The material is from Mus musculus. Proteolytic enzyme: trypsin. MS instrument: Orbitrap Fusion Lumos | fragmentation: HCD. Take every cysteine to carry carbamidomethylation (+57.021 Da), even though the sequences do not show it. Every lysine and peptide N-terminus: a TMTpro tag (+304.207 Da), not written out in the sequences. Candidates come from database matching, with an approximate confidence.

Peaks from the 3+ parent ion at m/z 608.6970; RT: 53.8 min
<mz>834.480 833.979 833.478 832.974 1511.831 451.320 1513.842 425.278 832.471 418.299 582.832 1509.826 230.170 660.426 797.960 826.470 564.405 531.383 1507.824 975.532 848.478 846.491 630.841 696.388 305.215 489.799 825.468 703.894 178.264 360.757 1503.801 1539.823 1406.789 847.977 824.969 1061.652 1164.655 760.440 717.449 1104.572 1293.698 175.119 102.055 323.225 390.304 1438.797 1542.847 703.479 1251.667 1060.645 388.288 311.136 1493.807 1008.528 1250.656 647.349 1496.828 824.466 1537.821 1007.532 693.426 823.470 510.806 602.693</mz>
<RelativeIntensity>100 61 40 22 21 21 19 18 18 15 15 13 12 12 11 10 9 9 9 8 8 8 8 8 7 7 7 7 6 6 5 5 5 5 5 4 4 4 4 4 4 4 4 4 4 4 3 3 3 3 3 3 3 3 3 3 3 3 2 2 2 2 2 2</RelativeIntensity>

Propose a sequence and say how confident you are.
LLEGEEERLK - 0.99

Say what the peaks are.
imm E	102.055
intact tag	305.215
y3^2+	360.757
a1	390.304
b1	418.299
y4^2+	425.278
y1	451.320
y5^2+	489.799
b2	531.383
y2	564.405
y7^2+	582.832
prec-H2O^3+	602.693
b8^2+	630.841
y8^2+	647.349
b3	660.426
y3-NH3	703.479
y9^2+	703.894
b4	717.449
b5	846.491
b6	975.532
b7	1104.572
y7	1164.655
y8	1293.698
y9	1406.789

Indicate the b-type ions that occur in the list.
b1, b2, b3, b4, b5, b6, b7 and b8.

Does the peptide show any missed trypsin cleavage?
1 missed, following R8.

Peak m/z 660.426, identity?
Ion: b3. m/z: 660.426. Corresponds to the first 3 residues (LLE), charge 1+.

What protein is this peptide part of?
Lamin-B1 (Lmnb1, P14733), residues 381 to 390 (other genes whose proteins hold it: 1).